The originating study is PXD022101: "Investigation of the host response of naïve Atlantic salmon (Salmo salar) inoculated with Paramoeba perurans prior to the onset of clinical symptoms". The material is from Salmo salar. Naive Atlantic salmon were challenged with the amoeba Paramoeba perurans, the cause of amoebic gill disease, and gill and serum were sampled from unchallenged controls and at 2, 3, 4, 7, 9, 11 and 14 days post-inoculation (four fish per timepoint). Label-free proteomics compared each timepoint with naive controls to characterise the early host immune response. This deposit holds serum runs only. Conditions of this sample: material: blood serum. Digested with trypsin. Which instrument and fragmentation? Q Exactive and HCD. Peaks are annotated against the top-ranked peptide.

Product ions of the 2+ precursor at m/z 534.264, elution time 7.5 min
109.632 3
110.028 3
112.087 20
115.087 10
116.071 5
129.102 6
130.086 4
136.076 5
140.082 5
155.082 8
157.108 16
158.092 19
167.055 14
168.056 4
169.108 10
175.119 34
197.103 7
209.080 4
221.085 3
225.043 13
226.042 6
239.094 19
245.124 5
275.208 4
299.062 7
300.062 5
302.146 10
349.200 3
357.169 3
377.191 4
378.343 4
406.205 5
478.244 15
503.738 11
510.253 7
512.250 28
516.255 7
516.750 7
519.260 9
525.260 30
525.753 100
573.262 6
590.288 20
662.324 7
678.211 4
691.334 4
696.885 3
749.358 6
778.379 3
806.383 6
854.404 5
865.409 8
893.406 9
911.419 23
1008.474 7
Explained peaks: 175.12 = y1 +R, 406.21 = y4 +SGS, 590.29 = y6 +PS, 691.33 = y7 +T, 854.40 = y8 +Y, 911.42 = y9 +G, 377.19 = b3 +RGY, 478.24 = b4 +T, 662.32 = b6 +PS, 749.36 = b7 +S, 806.38 = b8 +G, 893.41 = b9 +S, 157.11 = y1-H2O, 158.09 = y1-NH3, 245.12 = y2-NH3, 302.15 = y3-NH3, 573.26 = y6-NH3, 197.10 = b2-NH3, 349.20 = a3, 778.38 = a8, 525.26 = parent-H2O 2+, 525.75 = parent-NH3 2+, 112.09 = Imm-R-NH3, 136.08 = Imm-Y
First choice: RGYTPSSGSR - confident, 99%
Formula: C43H70N16O16 | Theoretical neutral mass: 1066.5156 Da | Cleavages seen: 8 of 9 | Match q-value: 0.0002 | Source protein: Beta-2-glycoprotein 1 (APOH, C0H7U1) | Protein positions: 55-64 | Taxon: Salmo salar | Neutral mass: 1066.513 Da | Stretches of unproven order: P5-S6